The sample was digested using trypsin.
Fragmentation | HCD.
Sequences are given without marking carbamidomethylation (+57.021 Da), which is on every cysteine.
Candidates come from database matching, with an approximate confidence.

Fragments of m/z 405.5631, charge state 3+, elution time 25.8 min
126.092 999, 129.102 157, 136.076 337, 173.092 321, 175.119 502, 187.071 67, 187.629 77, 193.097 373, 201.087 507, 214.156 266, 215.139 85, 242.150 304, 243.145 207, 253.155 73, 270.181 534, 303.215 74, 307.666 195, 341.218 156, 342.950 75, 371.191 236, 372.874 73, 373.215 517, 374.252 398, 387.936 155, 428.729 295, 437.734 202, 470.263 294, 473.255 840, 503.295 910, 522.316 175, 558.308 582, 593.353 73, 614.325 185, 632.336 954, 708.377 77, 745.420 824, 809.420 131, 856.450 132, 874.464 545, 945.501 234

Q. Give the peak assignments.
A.
m/z 175.119: y1 +R
m/z 303.215: y2 +K
m/z 374.252: y3 +A
m/z 187.629: y3++
m/z 503.295: y4 +E
m/z 632.336: y5 +E
m/z 745.420: y6 +L
m/z 373.215: y6++
m/z 874.464: y7 +E
m/z 437.734: y7++
m/z 945.501: y8 +A
m/z 473.255: y8++
m/z 270.181: b2 +(ac)-VK
m/z 341.218: b3 +A
m/z 470.263: b4 +E
m/z 243.145: y4-H2O++
m/z 614.325: y5-H2O
m/z 307.666: y5-H2O++
m/z 856.450: y7-H2O
m/z 428.729: y7-H2O++
m/z 253.155: b2-NH3
m/z 173.092: int. AE-CO
m/z 201.087: int. AE

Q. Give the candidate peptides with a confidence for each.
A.
1) (ac)-VKAELEEAKR, 98%

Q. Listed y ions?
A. y1, y2, y3, y4, y5, y6, y7 and y8.

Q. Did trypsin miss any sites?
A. n = 2; after K2 and K9.

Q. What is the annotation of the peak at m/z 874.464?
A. The peak at m/z 874.464 is assigned to y7, which represents the last 7 residues (ELEEAKR), charge 1+.